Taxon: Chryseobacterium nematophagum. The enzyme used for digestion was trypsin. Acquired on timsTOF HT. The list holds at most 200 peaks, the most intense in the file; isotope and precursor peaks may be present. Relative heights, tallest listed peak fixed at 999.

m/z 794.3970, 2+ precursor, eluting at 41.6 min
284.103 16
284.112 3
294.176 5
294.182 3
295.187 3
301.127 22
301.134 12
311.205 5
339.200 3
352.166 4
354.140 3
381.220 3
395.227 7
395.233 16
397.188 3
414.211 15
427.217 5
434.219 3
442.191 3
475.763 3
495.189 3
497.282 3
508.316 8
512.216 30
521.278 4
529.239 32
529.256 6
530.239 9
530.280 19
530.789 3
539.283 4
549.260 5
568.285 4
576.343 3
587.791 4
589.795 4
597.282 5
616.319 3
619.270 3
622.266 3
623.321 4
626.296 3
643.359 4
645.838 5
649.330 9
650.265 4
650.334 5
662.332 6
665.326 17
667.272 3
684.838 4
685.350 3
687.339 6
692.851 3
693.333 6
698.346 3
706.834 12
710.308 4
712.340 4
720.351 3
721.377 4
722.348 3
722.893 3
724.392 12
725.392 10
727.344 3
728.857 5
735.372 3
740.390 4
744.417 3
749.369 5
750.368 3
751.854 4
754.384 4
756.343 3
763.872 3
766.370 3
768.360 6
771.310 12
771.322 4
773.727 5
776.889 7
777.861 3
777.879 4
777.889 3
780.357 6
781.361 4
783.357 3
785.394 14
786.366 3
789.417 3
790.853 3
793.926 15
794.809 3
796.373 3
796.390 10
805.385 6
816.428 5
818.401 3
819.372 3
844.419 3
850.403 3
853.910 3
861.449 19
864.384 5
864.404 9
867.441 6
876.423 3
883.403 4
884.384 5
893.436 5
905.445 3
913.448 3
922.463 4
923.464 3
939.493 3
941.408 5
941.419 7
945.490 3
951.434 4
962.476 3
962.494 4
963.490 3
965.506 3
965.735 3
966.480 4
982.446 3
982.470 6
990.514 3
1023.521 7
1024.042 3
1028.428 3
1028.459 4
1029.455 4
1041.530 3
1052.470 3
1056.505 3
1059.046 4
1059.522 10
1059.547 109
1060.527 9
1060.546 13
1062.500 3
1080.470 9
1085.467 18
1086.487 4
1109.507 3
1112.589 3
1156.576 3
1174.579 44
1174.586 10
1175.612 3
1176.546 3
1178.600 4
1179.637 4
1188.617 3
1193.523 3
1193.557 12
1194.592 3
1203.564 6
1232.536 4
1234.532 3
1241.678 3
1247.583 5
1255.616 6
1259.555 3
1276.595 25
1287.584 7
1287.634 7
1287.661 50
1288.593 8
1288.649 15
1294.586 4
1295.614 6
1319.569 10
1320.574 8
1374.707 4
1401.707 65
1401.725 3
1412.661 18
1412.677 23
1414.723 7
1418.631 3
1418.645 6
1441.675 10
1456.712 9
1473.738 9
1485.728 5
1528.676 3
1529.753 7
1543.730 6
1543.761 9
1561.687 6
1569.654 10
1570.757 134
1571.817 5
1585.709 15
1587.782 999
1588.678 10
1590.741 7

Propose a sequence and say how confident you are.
{"WNLDPTHSEITFK": "99%"}

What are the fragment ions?
284.10 (b2-NH3), 294.18 (y2), 301.13 (b2), 354.14 (internal HSE), 395.23 (y3), 397.19 (b3-NH3), 414.21 (b3), 427.22 (internal LDPT), 508.32 (y4), 512.22 (b4-NH3), 521.28 (y9-H2O++), 529.24 (b4), 530.24 (b4 13C), 530.28 (y9++), 587.79 (y10++), 597.28 (b10++), 626.30 (b5), 665.33 (internal PTHSEI), 692.85 (y12-NH3++), 710.31 (b6-NH3), 712.34 (b12-H2O++), 724.39 (y6), 725.39 (y6 13C), 727.34 (b6), 785.39 (parent-H2O++), 844.42 (y7-NH3), 861.45 (y7), 864.40 (b7), 951.43 (b8), 962.49 (y8), 963.49 (y8 13C), 1041.53 (y9-H2O), 1059.55 (y9), 1060.55 (y9 13C), 1080.47 (b9), 1156.58 (y10-H2O), 1174.58 (y10), 1176.55 (b10-NH3), 1193.56 (b10), 1276.60 (b11-H2O), 1287.66 (y11), 1294.59 (b11), 1401.71 (y12), 1441.68 (b12), 1587.78 (parent)

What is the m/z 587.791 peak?
The ion y10++ accounts for m/z 587.791: the last 10 residues (DPTHSEITFK), charge 2+.

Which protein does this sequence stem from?
Polyisoprenoid-binding protein (D1631_04965, A0A3M7TDI2), residues 5 to 17 (shared; other genes: 1).

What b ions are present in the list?
b2, b3, b4, b5, b6, b7, b8, b9, b10, b11 and b12.